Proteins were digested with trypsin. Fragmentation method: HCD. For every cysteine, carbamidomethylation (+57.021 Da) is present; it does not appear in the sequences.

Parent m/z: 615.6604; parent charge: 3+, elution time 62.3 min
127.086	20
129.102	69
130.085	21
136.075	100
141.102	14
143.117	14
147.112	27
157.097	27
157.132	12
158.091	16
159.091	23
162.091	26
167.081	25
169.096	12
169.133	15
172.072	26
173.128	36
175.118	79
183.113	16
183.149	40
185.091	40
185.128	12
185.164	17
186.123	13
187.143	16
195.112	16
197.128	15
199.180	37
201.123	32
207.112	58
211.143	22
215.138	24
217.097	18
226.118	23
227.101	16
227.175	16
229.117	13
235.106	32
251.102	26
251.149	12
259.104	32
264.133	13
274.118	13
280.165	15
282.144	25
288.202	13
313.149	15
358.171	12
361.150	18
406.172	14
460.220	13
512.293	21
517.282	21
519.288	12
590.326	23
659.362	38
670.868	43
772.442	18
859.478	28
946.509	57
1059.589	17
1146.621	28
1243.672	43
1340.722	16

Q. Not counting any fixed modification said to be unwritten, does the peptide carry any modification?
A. No, none.

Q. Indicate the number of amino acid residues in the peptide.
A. It contains 17 residues.

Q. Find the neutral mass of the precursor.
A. 1843.959 Da [(m/z − 1.00728) × 3].

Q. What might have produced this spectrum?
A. FSGNVPPSISSLFSHLR (confidence 0.99)

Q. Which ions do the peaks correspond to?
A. y_1-17 158.091, y_1 175.118, a_2 207.112, b_2-18 217.097, b_2 235.106, int SGN 259.104, a_3 264.133, b_3-18 274.118, int PPS 282.144, y_2 288.202, int SGNV 358.171, b_4 406.172, y_4 512.293, y_5 659.362, y_12^2 670.868, y_6 772.442, y_7 859.478, y_8 946.509, y_9 1059.589, y_10 1146.621, y_11 1243.672, y_12 1340.722

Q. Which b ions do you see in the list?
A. b2 and b4.

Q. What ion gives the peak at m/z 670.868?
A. What appears at m/z 670.868 is y_12^2, namely the last 12 residues (PPSISSLFSHLR), charge 2+.